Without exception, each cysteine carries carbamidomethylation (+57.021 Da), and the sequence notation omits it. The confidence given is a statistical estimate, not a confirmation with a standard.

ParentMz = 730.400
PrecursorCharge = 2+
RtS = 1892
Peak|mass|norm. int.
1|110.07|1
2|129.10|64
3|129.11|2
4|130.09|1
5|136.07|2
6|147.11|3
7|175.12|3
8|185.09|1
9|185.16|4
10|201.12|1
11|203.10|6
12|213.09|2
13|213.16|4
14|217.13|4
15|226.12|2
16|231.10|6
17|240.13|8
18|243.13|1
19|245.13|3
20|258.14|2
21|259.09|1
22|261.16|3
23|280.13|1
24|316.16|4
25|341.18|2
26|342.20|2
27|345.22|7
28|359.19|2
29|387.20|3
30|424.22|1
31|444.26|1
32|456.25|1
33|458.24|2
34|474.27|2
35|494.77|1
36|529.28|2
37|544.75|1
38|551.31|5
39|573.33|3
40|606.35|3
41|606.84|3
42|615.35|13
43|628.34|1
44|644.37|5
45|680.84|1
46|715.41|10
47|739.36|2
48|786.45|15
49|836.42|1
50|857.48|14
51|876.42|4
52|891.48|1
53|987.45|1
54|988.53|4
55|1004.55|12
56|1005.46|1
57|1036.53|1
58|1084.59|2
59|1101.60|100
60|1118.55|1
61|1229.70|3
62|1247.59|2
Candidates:
* TEKPFAAAAVEGIR: 99%
Intensity explained: 67%
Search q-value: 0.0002
Precursor neutral mass: 1458.785 Da
Specificity: one end was not made by the enzyme
Order not shown by the fragments: T1-E2, G12-I13
Identified fragments: 175.12 [y1+], 345.22 [y3+], 474.27 [y4+], 573.33 [y5+], 644.37 [y6+], 715.41 [y7+], 786.45 [y8+], 857.48 [y9+], 1004.55 [y10+], 1101.60 [y11+], 551.31 [y11++], 1229.70 [y12+], 615.35 [y12++], 231.10 [b2+], 359.19 [b3+], 456.25 [b4+], 1084.59 [y11-NH3+], 606.35 [y12-H2O++], 606.84 [y12-NH3++], 213.09 [b2-H2O+], 341.18 [b3-H2O+], 203.10 [a2+], 217.13 [internal-PF-CO], 240.13 [internal-EK-H2O], 245.13 [internal-PF], 258.14 [internal-EK], 316.16 [internal-PFA], 387.20 [internal-PFAA], 444.26 [internal-KPFA], 458.24 [internal-PFAAA], 529.28 [internal-PFAAAA]

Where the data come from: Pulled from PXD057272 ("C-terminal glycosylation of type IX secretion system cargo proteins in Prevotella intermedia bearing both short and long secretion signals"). The specimen is from Prevotella intermedia ATCC 25611 = DSM 20706. Experimental condition: strain: ATCC 25611; medium: brain-heart infusion and tryptic soy broth with hemin, vitamin K and cysteine; time: 24 h growth. The proteins had been digested by trypsin. Spectra from Orbitrap Fusion Lumos.